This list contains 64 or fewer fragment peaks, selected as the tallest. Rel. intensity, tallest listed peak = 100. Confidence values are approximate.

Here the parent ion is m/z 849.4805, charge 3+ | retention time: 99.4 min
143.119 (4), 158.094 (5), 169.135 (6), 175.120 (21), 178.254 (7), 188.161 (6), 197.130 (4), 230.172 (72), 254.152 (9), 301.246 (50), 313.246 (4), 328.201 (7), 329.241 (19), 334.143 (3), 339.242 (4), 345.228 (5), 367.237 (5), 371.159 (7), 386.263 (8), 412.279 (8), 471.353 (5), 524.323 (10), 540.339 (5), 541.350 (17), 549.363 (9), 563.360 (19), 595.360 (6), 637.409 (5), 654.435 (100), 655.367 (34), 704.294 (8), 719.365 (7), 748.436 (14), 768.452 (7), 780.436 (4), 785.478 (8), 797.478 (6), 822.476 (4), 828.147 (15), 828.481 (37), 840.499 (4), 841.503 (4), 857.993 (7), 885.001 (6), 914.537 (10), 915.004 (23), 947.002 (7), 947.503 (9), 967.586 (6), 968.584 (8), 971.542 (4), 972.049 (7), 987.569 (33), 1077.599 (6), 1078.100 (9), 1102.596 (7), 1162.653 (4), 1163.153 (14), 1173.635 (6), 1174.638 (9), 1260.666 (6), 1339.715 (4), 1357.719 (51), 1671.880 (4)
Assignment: (tmt)-VM(ox)QDLK(tmt)PSADFADLPVGIR, firm, 99%
Modifications: a TMT 6/10/11-plex tag on the N-terminus, oxidation on M2 and a TMT 6/10/11-plex tag on K6; Chemical formula: C108[13C]8H190N26[15N]2O33S; Precursor error: +8.5 ppm; Intensity explained: 77%; Bonds covered: 14 of 18; Protein's organism: Desulfitobacterium hafniense
Peak annotations: 158.094 -> y1-NH3, 169.135 -> internal PV-CO, 175.120 -> y1, 197.130 -> internal PV, 230.172 -> whole tag, 254.152 -> internal PVG, 301.246 -> a1, 328.201 -> y3-NH3, 329.241 -> b1, 334.143 -> internal ADF, 345.228 -> y3, 367.237 -> internal LPVG, 371.159 -> internal PSAD, 412.279 -> b2-CH4SO, 471.353 -> internal LK(tmt), 524.323 -> y5-NH3, 540.339 -> b3-CH4SO, 541.350 -> y5, 595.360 -> b6++, 637.409 -> y6-NH3, 654.435 -> y6, 655.367 -> b4-CH4SO, 719.365 -> b4, 768.452 -> b5-CH4SO, 780.436 -> b10++, 828.147 -> precursor-CH4SO+++, 828.481 -> precursor-CH4SO+++ isotope, 840.499 -> y8, 857.993 -> y14++, 914.537 -> y15++, 947.002 -> b13++, 947.503 -> b13++ isotope, 972.049 -> y16++, 987.569 -> y9, 1102.596 -> y10, 1173.635 -> y11, 1174.638 -> y11 isotope, 1260.666 -> y12, 1339.715 -> y13-H2O, 1357.719 -> y13

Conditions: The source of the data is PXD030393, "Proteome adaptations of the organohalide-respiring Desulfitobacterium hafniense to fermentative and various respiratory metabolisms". The sample was prepared from Desulfitobacterium hafniense DCB-2. Experimental condition: strain: DCB-2; material: cells; extract: OFF-Gel peptide fraction; fraction: 02. The enzyme used for digestion was trypsin. Precursors were fragmented using HCD; instrument: Orbitrap Fusion Lumos.